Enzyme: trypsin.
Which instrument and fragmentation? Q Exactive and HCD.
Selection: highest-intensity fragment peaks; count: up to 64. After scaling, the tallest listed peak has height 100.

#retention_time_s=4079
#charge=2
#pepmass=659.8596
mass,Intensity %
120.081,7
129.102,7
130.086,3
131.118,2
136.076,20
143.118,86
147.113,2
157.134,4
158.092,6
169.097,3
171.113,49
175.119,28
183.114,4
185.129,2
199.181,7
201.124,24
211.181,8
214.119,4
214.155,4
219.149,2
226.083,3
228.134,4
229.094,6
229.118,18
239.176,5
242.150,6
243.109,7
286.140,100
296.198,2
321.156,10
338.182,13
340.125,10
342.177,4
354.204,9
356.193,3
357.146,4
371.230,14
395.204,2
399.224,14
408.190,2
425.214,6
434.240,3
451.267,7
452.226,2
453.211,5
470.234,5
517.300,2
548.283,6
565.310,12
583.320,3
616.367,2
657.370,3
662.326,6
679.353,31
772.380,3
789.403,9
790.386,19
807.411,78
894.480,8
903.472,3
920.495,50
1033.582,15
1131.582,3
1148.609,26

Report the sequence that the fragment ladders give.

In neutral form, the 2+ precursor at m/z 659.8596 has a mass of 1317.705 Da.

The y-ion series, read from the C-terminus, with a start of 19.018 (water plus a proton):
y1 175.119: +156.101 = R
y2 338.182: +163.063 = Y
y3 451.267: +113.085 = L/I
y4 565.310: +114.043 = N
y5 679.353: +114.043 = N
y6 807.411: +128.058 = Q
y7 920.495: +113.084 = L/I
y8 1033.582: +113.087 = L/I
y9 1148.609: +115.027 = D
Remaining mass between the last y ion and MH+: 170.10 = a gap, perhaps A + V, or G + L/I

b fragments, read from the N-terminus, starting with one proton (1.007):
b2 171.113: +170.106 = a gap, perhaps A + V, or G + L/I
b3 286.140: +115.027 = D
b4 399.224: +113.084 = L/I

From these steps alone: <170.106>DLLQNNLYR. I and L are not distinguished.

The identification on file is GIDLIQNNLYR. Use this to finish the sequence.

Gap 170.106 -> GI (170.106)
Whole peptide: calculated 1317.704 Da, measured 1317.705.

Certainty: 0.99
Peak annotations: imm. Y = 136.076; a2 = 143.118; y1-17 = 158.092; b2 = 171.113; y1 = 175.119; internal ID-28 = 201.124; internal IQ-28 = 214.155; internal NL = 228.134; internal NN = 229.094; internal ID = 229.118; internal IQ = 242.150; internal QN = 243.109; b3 = 286.140; y2-17 = 321.156; y2 = 338.182; internal NNL = 342.177; internal IQN = 356.193; a4 = 371.230; b4 = 399.224; y3-17 = 434.240; y3 = 451.267; internal IQNN = 470.234; y4-17 = 548.283; y4 = 565.310; y5-17 = 662.326; y5 = 679.353; y6-17 = 790.386; y6 = 807.411; y7-17 = 903.472; y7 = 920.495; y8 = 1033.582; y9-17 = 1131.582; y9 = 1148.609